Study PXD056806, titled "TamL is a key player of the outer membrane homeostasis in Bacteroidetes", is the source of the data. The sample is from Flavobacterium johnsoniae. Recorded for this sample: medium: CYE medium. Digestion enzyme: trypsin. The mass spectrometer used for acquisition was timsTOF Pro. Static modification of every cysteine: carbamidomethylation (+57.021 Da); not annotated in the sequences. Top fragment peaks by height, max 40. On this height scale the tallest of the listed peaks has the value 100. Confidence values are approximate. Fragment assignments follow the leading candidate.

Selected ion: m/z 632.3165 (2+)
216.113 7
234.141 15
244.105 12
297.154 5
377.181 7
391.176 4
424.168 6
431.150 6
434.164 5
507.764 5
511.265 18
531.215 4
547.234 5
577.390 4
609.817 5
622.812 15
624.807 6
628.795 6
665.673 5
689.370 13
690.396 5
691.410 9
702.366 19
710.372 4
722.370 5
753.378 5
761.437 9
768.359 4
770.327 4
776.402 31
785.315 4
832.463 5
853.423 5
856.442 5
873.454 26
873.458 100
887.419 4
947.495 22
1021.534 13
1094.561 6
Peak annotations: y6 (689.370) | y7 (776.402) | y8 (873.458) | b2 (244.105) | b3 (391.176) | y8-NH3 (856.442) | a2 (216.113)
Top hit: GWFPSGALSWR [moderate]
Precursor neutral mass: 1262.618 Da